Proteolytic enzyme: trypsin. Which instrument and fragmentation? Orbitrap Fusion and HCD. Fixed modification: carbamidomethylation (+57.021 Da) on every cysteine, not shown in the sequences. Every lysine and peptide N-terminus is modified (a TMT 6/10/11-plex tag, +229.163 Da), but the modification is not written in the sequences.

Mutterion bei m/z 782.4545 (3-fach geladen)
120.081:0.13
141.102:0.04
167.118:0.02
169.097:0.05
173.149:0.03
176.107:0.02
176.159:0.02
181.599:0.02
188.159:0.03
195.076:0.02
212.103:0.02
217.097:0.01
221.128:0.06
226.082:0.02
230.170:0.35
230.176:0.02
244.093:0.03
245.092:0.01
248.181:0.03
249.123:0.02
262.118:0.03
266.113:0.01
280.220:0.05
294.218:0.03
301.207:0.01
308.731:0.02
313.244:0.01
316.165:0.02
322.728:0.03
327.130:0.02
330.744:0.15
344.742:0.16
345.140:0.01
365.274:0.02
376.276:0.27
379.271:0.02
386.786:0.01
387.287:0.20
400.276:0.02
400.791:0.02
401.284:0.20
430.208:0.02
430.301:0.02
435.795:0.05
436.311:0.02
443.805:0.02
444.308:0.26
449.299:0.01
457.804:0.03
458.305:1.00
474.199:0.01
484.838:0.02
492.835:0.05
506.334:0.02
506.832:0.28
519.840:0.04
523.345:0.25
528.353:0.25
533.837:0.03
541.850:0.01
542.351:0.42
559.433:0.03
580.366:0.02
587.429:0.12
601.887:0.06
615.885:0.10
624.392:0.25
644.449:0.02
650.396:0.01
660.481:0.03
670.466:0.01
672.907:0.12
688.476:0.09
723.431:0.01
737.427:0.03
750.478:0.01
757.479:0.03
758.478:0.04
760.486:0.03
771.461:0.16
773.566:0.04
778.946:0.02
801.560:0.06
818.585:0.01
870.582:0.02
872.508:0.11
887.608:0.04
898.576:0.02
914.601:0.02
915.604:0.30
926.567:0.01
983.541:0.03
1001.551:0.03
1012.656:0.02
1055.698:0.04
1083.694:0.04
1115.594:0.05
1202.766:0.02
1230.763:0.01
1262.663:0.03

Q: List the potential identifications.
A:
1. KTLNPAFNETFTFK: very strong, 99%

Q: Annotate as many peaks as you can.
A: {"376.276": "y1", "523.345": "y2", "624.392": "y3", "771.461": "y4", "872.508": "y5", "1001.551": "y6", "1115.594": "y7", "1262.663": "y8", "587.429": "b1", "294.218": "b1^2", "688.476": "b2", "344.742": "b2^2", "801.560": "b3", "401.284": "b3^2", "915.604": "b4", "458.305": "b4^2", "1012.656": "b5", "506.832": "b5^2", "1083.694": "b6", "542.351": "b6^2", "1230.763": "b7", "615.885": "b7^2", "672.907": "b8^2", "737.427": "b9^2", "983.541": "y6-18", "670.466": "b2-18", "898.576": "b4-17", "449.299": "b4-18^2", "533.837": "b6-17^2", "778.946": "b10-18^2", "559.433": "a1", "660.481": "a2", "773.566": "a3", "887.608": "a4", "1055.698": "a6", "1202.766": "a7", "141.102": "int PA-28", "169.097": "int PA", "212.103": "int NP", "221.128": "int TF-28", "226.082": "int NE-18", "244.093": "int NE", "249.123": "int TF", "262.118": "int FN", "316.165": "int PAF", "327.130": "int NET-18", "345.140": "int NET", "430.208": "int NPAF", "120.081": "imm. F", "230.170": "intact tag"}

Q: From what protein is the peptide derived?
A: Synaptotagmin-2 (Syt2, P29101), residues 201 to 214.

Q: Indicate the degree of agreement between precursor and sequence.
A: The theoretical m/z is 782.4539, which gives an error of +0.7 ppm.

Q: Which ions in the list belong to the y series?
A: y1, y2, y3, y4, y5, y6, y7 and y8.